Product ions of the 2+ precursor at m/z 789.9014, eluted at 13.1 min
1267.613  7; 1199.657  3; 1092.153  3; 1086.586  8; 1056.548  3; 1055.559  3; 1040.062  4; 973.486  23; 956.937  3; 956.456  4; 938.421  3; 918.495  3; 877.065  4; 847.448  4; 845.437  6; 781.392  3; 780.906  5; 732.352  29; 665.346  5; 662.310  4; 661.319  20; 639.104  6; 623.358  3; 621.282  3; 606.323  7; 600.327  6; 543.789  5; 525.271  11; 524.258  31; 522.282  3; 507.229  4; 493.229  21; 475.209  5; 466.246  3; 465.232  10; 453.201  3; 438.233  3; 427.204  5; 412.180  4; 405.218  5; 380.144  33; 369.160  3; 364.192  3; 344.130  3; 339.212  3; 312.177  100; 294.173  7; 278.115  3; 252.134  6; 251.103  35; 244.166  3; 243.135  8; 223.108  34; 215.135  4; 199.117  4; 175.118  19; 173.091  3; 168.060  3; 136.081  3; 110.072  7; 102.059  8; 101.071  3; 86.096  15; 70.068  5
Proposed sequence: SYELIQIAHPDHR
Match probability: 99%
Close rivals: -
Mods: none
Elemental formula: C70H107N21O21
Calculated mass: 1577.7950 Da
Precursor error: -4.3 ppm
Share of listed intensity explained: 80%
Source protein: Uncharacterized protein LOC409180 isoform X1 (LOC409180, A0A7M7IMH5)
Position in protein: 452-464
Species: Apis mellifera
Order not shown by the fragments: S1-Y2
Assignments: immonium P = 70.068, immonium L/I = 86.096, immonium Q = 101.071, immonium H = 110.072, y1 = 175.118, internal EL-CO = 215.135, a2 = 223.108, internal EL = 243.135, b2 = 251.103, y2 = 312.177, b3 = 380.144, y3 = 427.204, a4 = 465.232, b4-H2O = 475.209, b4 = 493.229, y4-NH3 = 507.229, y4 = 524.258, y9^2 = 543.789, y10^2 = 600.327, b5 = 606.323, y5 = 661.319, y6 = 732.352, parent-H2O^2 = 780.906, parent-NH3^2 = 781.392, y7 = 845.437, b7 = 847.448, b8 = 918.495, y8-NH3 = 956.456, y8 = 973.486, b9 = 1055.559, b9 13C = 1056.548, y9 = 1086.586, y10 = 1199.657, b11 = 1267.613

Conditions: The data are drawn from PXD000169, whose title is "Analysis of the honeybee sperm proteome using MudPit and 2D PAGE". The sample was sourced from Apis mellifera. The peptides come from proteins digested with trypsin.